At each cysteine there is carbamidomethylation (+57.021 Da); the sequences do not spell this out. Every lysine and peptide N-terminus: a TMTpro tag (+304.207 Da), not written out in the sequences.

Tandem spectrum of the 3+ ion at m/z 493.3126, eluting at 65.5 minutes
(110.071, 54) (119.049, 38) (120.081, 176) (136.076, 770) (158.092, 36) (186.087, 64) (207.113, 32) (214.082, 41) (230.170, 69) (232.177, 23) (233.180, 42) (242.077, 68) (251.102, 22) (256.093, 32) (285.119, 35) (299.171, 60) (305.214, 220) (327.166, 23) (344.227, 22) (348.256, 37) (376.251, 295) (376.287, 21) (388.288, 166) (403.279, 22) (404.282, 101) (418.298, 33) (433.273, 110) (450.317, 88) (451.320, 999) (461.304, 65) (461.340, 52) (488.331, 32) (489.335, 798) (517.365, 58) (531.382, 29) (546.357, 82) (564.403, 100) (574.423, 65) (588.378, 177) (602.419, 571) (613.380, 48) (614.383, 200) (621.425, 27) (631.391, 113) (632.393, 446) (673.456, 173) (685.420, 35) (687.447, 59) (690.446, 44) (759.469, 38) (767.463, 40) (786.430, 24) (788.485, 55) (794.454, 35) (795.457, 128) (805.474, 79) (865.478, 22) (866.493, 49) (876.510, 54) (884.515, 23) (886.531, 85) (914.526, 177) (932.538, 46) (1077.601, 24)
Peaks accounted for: 451.320 y1 | 564.403 y2 | 621.425 y3 | 690.446 y4 | 805.474 y5 | 876.510 y6 | 376.251 b1 | 489.335 b2 | 602.419 b3 | 673.456 b4 | 788.485 b5 | 914.526 b7 | 348.256 a1 | 461.340 a2 | 574.423 a3 | 886.531 a7 | 242.077 internal DS[Dehydrated]G | 256.093 internal ADS[Dehydrated] | 305.214 tag ion
ID: ALIADS[Dehydrated]GLK
Confidence: good
Formula: C55[13C]14H118N12[15N]4O18 | Intensity explained: 51% | Backbone bonds with an ion: 8 of 8 | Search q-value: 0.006 | Protein match: Succinate--CoA ligase [ADP-forming] subunit beta, mitochondrial (Sucla2, A0A8I6A1U8) | Residues: 406-414 | Organism: Rattus norvegicus | Observed mass: 1476.916 Da | Residues the ladder does not order: none

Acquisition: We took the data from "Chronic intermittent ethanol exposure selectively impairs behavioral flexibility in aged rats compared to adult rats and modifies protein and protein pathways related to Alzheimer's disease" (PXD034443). Species: Rattus norvegicus. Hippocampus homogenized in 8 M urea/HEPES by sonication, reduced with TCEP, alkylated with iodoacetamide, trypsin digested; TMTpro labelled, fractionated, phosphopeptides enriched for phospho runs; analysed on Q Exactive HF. Sample details: material: hippocampus; time: aged (70 weeks old at start); tmt mix: ethanol gavage and water gavage rats; fraction: 11. Protease: trypsin. Data were collected on Q Exactive HF.